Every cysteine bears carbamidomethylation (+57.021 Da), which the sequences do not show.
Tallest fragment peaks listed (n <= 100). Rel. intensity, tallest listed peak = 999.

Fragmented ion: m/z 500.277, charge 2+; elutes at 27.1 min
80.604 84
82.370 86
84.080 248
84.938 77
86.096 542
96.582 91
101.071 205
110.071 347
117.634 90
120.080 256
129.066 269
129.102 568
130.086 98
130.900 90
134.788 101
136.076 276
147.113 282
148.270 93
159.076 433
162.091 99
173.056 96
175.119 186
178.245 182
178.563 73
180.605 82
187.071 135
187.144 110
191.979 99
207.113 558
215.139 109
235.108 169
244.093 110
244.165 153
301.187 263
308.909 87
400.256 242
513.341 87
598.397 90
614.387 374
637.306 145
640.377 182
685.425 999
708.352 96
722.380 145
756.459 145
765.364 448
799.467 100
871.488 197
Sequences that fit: {"AGDAATIVGPK": "firm"}
Mods: none | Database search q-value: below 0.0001
Interpreted peaks:
  84.080 immonium K-NH3
  86.096 immonium L/I
  101.071 a2+
  129.066 b2+
  129.102 y1-H2O+
  130.086 y1-NH3+
  147.113 y1+
  244.093 b3+
  244.165 y2+
  301.187 y3+
  400.256 y4+
  513.341 y5+
  614.387 y6+
  685.425 y7+
  756.459 y8+
  871.488 y9+

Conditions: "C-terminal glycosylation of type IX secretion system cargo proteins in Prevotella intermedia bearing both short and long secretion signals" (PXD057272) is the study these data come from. Taxonomy: Prevotella intermedia ATCC 25611 = DSM 20706. Proteins were proteolysed with trypsin. The peptides were measured on Orbitrap Fusion Lumos.